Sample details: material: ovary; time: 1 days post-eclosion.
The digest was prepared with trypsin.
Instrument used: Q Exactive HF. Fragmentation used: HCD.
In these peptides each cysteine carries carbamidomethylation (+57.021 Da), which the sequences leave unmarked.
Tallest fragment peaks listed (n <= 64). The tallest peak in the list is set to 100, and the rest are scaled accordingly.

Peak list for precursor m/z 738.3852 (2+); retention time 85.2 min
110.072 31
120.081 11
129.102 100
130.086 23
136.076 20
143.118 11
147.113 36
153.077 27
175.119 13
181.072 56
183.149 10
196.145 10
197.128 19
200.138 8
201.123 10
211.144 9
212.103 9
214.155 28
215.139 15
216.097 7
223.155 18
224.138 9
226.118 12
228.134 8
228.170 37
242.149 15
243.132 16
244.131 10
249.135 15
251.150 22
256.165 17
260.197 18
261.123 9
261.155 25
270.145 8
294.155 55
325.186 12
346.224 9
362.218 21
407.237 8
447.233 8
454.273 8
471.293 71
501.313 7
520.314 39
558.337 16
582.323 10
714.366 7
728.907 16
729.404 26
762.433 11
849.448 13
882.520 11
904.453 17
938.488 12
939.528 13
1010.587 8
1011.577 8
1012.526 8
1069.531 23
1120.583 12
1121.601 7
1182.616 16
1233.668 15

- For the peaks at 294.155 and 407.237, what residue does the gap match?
  The gap comes to 113.082. The residue that fits is leucine or isoleucine (L/I), residue mass 113.084.

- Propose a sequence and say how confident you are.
  [Carbamyl]-HLLGYSYQPLNK
Match probability: 90%

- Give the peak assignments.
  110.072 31 imm(H)
120.081 11 ?
129.102 100 y1-H2O+
130.086 23 y1-NH3+
136.076 20 imm(Y)
143.118 11 ?
147.113 36 y1+
153.077 27 a1+
175.119 13 ?
181.072 56 b1+
183.149 10 ?
196.145 10 ?
197.128 19 ?
200.138 8 ?
201.123 10 ?
211.144 9 ?
212.103 9 ?
214.155 28 ?
215.139 15 ?
216.097 7 ?
223.155 18 ?
224.138 9 ?
226.118 12 ?
228.134 8 ?
228.170 37 ?
242.149 15 ?
243.132 16 ?
244.131 10 y2-NH3+
249.135 15 ?
251.150 22 ?
256.165 17 ?
260.197 18 ?
261.123 9 ?
261.155 25 y2+
270.145 8 ?
294.155 55 b2+
325.186 12 PLN internal
346.224 9 ?
362.218 21 ?
407.237 8 b3+
447.233 8 ?
454.273 8 ?
471.293 71 y4+
501.313 7 ?
520.314 39 ?
558.337 16 ?
582.323 10 y5-NH3+
714.366 7 ?
728.907 16 ?
729.404 26 ?
762.433 11 ?
849.448 13 y7+
882.520 11 ?
904.453 17 ?
938.488 12 ?
939.528 13 ?
1010.587 8 ?
1011.577 8 ?
1012.526 8 ?
1069.531 23 y9+
1120.583 12 ?
1121.601 7 ?
1182.616 16 y10+
1233.668 15 ?

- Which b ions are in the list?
  b1, b2 and b3.